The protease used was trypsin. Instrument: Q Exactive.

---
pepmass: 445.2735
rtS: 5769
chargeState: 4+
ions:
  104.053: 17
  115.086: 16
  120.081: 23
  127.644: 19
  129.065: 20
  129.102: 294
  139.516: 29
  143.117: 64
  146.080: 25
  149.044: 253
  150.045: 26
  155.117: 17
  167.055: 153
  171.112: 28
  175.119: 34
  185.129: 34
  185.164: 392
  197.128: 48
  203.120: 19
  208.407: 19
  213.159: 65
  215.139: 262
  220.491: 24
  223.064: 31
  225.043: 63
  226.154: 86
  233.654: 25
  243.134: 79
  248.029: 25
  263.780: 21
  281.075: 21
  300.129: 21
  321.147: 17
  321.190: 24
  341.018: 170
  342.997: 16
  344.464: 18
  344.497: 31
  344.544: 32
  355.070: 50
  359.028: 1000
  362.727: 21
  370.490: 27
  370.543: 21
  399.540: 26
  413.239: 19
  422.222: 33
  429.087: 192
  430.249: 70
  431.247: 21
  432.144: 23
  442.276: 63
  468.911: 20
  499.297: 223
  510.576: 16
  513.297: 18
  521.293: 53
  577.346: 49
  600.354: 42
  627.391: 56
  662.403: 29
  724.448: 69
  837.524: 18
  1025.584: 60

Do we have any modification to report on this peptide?
No.

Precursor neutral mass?
Evaluating 4 × (m/z − 1.00728) gives 1777.065 Da.

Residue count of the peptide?
Residues: 17.

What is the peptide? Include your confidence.
VIEIAVKGMLPKGPLGR
ID confidence: 99%

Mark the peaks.
* 175.12 = y1
* 442.28 = y4
* 499.30 = y5
* 627.39 = y6
* 724.45 = y7
* 362.73 = y7++
* 837.52 = y8
* 1025.58 = y10
* 513.30 = y10++
* 577.35 = y11++
* 662.40 = y13++
* 213.16 = b2
* 185.16 = a2
* 413.24 = int EIAV
* 430.25 = int KGML
* 104.05 = imm. M

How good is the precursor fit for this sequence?
The deviation from the calculated m/z of 445.2735 is +0.1 ppm.

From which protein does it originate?
Large ribosomal subunit protein uL13 (rplM, P0AA12, Escherichia coli), residues 100 to 116.